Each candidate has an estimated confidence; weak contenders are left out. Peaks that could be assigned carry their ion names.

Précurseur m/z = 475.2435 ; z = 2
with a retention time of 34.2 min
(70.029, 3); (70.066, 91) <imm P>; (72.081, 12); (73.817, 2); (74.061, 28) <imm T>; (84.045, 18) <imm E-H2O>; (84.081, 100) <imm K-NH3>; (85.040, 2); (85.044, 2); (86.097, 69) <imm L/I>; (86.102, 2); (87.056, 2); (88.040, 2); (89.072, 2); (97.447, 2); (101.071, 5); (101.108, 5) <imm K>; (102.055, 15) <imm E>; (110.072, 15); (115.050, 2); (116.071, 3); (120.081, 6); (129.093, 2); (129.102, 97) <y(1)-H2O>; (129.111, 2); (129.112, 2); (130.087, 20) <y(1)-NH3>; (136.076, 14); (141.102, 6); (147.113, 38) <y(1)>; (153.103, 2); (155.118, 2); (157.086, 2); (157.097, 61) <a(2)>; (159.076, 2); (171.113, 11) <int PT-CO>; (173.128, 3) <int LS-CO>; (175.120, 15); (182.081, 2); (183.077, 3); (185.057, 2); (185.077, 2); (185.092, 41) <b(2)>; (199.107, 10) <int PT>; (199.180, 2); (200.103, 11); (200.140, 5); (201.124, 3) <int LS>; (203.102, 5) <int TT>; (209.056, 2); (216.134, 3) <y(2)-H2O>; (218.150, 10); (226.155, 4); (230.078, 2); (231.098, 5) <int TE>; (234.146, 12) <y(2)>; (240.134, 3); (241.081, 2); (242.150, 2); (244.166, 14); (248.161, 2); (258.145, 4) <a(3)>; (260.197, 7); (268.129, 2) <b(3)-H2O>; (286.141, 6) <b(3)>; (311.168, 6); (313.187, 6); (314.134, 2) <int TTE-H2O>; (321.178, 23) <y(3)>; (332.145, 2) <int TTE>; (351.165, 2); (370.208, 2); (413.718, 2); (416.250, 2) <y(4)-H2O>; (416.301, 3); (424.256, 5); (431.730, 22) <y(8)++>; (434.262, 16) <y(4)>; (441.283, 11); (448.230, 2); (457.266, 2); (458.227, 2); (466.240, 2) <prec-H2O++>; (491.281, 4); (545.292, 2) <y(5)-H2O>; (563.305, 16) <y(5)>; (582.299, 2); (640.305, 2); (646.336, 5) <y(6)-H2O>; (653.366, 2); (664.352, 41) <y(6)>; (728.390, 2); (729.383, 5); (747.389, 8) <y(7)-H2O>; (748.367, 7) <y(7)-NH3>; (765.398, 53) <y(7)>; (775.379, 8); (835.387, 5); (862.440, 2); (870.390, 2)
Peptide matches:
1) SPTTELSSK (99%)
Mods: none
Monoisotopic mass: 948.4764 Da
Mass error: -4.1 ppm
Bonds covered: 8 of 8
Protein match: WAS/WASL-interacting protein family member 3 (Wipf3, P0C7L0)
Species: Mus musculus
Stretches of unproven order: none

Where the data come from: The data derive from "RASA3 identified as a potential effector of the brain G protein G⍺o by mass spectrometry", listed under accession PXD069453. The sample derives from Mus musculus. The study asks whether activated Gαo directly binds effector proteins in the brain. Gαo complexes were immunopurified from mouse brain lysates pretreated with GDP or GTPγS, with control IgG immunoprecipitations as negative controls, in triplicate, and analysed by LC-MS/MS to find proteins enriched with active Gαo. Sample conditions: material: whole brain lysate immunoprecipitate; treatment: control IgG IP; extract: gel plug in-gel tryptic digest. The enzyme used for digestion was trypsin. Precursors were fragmented using HCD; instrument: Q Exactive Plus.